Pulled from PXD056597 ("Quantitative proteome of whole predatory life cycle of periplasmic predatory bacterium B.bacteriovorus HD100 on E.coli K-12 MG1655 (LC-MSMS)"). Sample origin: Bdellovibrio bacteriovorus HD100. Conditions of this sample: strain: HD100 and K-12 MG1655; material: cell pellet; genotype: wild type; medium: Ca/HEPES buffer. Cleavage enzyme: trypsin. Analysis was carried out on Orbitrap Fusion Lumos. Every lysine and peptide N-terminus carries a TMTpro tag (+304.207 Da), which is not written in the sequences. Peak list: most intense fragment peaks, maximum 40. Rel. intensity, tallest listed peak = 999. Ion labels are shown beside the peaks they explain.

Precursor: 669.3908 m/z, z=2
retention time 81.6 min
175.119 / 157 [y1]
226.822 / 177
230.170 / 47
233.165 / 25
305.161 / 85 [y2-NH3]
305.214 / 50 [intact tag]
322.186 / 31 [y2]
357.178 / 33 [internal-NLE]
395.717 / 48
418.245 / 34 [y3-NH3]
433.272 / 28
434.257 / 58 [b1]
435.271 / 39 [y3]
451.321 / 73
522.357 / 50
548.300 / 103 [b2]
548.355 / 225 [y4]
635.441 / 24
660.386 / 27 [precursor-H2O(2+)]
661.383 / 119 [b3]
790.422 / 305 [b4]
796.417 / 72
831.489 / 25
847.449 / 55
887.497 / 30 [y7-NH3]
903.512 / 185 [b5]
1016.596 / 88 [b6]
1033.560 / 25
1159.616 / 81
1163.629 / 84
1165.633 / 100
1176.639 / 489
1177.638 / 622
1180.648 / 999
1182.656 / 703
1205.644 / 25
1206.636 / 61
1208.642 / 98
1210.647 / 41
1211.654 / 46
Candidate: ENLELLFR
Chance of being right: 99%
PTMs: only the fixed ones
Elemental formula: C55[13C]7H101N13[15N]2O17
Monoisotopic mass: 1336.7675 Da
Error: -0.4 ppm
Protein match: tRNA (guanine-N(7)-)-methyltransferase (trmB, Q6MQU0)
Protein positions: 130-137
Order not shown by the fragments: none